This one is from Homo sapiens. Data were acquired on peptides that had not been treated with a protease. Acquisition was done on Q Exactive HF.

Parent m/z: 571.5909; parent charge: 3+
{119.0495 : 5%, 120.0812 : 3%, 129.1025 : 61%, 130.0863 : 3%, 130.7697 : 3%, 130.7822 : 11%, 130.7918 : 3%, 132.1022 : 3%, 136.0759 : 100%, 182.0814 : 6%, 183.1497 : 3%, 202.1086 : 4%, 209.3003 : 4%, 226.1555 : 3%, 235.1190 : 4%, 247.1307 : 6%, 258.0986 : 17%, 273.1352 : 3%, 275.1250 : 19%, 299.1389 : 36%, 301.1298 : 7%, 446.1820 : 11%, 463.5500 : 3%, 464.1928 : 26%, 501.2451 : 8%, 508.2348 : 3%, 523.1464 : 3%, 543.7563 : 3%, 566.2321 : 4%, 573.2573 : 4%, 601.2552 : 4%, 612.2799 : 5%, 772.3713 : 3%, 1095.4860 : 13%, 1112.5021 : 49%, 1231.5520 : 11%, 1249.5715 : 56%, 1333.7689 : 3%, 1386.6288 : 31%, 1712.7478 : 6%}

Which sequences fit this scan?
YYHHPQDRDRYY
Probability correct: 99%

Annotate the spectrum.
y1 at 182.0814; y3 at 501.2451; y5 at 772.3713; y7²⁺ at 508.2348; y8 at 1112.5021; y9 at 1249.5715; y10 at 1386.6288; b3 at 464.1928; b4 at 601.2552; b4²⁺ at 301.1298; y8-NH3 at 1095.4860; y9-H2O at 1231.5520; b3-H2O at 446.1820; a2 at 299.1389; a4 at 573.2573; precursor at 1712.7478; internal HP at 235.1190; internal HH-CO at 247.1307; internal HH at 275.1250; Imm-Y at 136.0759

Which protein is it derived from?
Heterogeneous nuclear ribonucleoprotein U-like protein 2 (HNRNPUL2, Q1KMD3), residues 726 to 737.

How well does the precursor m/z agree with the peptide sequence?
The error is +1.0 ppm relative to the theoretical m/z of 571.5903.

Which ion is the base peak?
The ion Imm-Y gives the peak at m/z 136.0759; it corresponds to the immonium ion of tyrosine.